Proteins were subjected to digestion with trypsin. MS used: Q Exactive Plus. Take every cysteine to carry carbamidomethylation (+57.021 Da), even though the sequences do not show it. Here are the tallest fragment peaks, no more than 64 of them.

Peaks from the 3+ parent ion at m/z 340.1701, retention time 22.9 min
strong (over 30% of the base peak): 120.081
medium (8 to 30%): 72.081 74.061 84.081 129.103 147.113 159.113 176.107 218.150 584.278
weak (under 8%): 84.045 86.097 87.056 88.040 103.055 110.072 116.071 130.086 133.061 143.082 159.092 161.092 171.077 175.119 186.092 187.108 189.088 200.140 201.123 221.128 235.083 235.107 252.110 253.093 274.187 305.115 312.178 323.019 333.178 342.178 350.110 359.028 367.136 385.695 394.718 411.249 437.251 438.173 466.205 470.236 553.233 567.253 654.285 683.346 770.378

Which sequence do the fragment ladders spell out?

Neutral precursor mass: 1017.488 Da, from m/z 340.1701 at charge 3+.

The y series is read from the C-terminus and starts from water plus a proton (19.018):
y1 147.113: +128.095 = K
y2 218.150: +71.037 = A
y3 333.178: +115.028 = D
y4 470.236: +137.058 = H
y5 584.278: +114.042 = N
y6 683.346: +99.068 = V
y7 770.378: +87.032 = S
From the final y ion to the whole peptide (MH+): 248.12 = tentatively F + T, order unknown

From these steps alone: [gap 248.12]SVNHDAK.

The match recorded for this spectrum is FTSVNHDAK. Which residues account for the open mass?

FT weighs 248.116, for the gap of 248.12.
Total: 1017.488 Da calculated, 1017.488 Da from the precursor.

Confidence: 99%
Peaks accounted for:
  147.113 y(1) +K
  74.061 y(1)++
  218.150 y(2) +A
  333.178 y(3) +D
  470.236 y(4) +H
  584.278 y(5) +N
  683.346 y(6) +V
  342.178 y(6)++
  770.378 y(7) +S
  385.695 y(7)++
  129.103 y(1)-H2O
  130.086 y(1)-NH3
  200.140 y(2)-H2O
  201.123 y(2)-NH3
  567.253 y(5)-NH3
  221.128 a(2)
  159.113 int. SV-CO
  161.092 int. TS-CO
  171.077 int. TS-H2O
  187.108 int. SV
  189.088 int. TS
  252.110 int. NH
  253.093 int. HD
  367.136 int. NHD
  438.173 int. NHDA
  466.205 int. VNHD
  72.081 imm V
  84.081 imm K-NH3
  87.056 imm N
  88.040 imm D
  110.072 imm H
  120.081 imm F